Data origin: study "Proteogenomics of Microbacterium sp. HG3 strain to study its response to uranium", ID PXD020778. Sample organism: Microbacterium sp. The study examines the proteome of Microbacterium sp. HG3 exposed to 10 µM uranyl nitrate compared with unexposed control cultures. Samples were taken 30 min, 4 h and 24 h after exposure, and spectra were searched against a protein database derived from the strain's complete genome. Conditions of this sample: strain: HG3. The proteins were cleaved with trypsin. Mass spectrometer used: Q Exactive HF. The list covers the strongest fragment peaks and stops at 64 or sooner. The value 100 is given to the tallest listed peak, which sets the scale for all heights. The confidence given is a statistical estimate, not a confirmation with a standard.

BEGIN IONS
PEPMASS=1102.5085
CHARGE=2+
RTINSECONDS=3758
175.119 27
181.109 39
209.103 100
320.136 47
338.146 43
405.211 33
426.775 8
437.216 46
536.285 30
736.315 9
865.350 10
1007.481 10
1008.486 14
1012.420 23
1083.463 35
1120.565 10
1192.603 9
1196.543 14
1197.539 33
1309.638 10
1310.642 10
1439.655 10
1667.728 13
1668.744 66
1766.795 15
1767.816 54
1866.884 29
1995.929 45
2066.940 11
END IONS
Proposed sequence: HAEVVNDEIIAFESEDTER via the M+1 peak - likely; or HAEVVN[Deamidated]DEIIAFESEDTER - long shot
Either deamidation, or the instrument picked a heavier isotope.
Protein match: DNA gyrase subunit B (gyrB, A0AAJ5VBE1)
Measured neutral mass: 2203.002 Da (M+1 peak)
Assigned peaks for the leading candidate: 175.119 y1+, 181.109 a2+, 209.103 b2+, 320.136 b3-H2O+, 338.146 b3+, 405.211 y3+, 437.216 b4+, 536.285 b5+, 736.315 y6+, 865.350 y7+, 1007.481 b9+, 1008.486 b9+ iso1, 1012.420 y8+, 1083.463 y9+, 1120.565 b10+, 1196.543 y10+, 1197.539 y10+ iso1, 1309.638 y11+, 1310.642 y11+ iso1, 1667.728 y14+, 1668.744 y14+ iso1, 1766.795 y15+